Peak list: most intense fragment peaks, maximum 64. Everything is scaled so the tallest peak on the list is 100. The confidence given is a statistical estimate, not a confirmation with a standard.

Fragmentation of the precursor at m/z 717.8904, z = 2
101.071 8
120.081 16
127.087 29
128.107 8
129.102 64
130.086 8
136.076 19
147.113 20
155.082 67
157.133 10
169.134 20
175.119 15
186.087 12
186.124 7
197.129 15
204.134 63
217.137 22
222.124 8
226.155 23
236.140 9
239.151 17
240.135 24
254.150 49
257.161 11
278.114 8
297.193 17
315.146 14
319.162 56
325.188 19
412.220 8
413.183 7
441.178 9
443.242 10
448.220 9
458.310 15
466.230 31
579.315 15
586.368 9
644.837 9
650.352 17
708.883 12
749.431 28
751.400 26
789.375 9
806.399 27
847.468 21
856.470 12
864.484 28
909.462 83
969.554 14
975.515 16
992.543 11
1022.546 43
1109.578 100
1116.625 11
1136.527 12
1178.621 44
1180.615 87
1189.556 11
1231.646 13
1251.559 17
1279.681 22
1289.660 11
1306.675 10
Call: KQWQLTALFN[+0.9840]GK
How sure: uncertain, 50%
Also possible: KQWQITALFN[+0.9840]GK (uncertain, 50%)
The I/L forms fit the peaks equally well.
Peak annotations for the leading candidate:
101.071,Q immonium
120.081,F immonium
129.102,y1-H2O
130.086,y1-NH3
147.113,y1
186.124,y2-H2O
204.134,y2
239.151,b2-H2O
240.135,b2-NH3
257.161,b2
319.162,y3
443.242,b3
448.220,y4-H2O
466.230,y4
579.315,y5
644.837,b11++
650.352,y6
708.883,p-H2O++
751.400,y7
856.470,b7
864.484,y8
969.554,b8
975.515,y9-NH3
992.543,y9
1116.625,b9
1178.621,y10
1231.646,b10
1289.660,y11-NH3
1306.675,y11

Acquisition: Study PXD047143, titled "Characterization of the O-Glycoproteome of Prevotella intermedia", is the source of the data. The material is from Prevotella intermedia ATCC 25611 = DSM 20706. Proteolytic enzyme: trypsin. Mass spectrometer used: Orbitrap Fusion Lumos.